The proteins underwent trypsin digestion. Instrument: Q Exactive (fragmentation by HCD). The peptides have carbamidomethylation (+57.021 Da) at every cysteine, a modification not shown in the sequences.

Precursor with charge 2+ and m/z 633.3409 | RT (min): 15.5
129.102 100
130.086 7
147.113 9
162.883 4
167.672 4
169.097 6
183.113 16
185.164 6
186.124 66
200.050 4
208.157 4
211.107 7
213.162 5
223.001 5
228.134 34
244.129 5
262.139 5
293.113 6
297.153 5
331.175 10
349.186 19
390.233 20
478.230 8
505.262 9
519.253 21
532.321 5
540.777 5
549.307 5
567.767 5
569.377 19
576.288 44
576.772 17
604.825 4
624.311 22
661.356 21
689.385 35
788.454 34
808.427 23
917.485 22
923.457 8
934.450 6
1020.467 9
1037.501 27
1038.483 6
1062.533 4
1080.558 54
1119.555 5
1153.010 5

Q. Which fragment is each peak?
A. 147.113 [y1], 262.139 [y2], 390.233 [y3], 505.262 [y4], 576.288 [y5], 689.385 [y6], 788.454 [y7], 917.485 [y8], 1080.558 [y9], 540.777 [y9²⁺], 604.825 [y10²⁺], 186.124 [b2], 349.186 [b3], 478.230 [b4], 1119.555 [b10], 129.102 [y1-H2O], 130.086 [y1-NH3], 244.129 [y2-H2O], 1062.533 [y9-H2O], 169.097 [b2-NH3], 331.175 [b3-H2O], 293.113 [internal YE]

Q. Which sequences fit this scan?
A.
1. GKYEVLADKDK | 99%

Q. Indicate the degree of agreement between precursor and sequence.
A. Error +0.7 ppm vs. calculated m/z 633.3404.

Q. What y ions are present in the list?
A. y1, y2, y3, y4, y5, y6, y7, y8, y9 and y10.

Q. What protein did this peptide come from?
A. HMG box domain-containing protein (PSYICH_LOCUS7776, A0A9P0GC46), residues 362 to 372.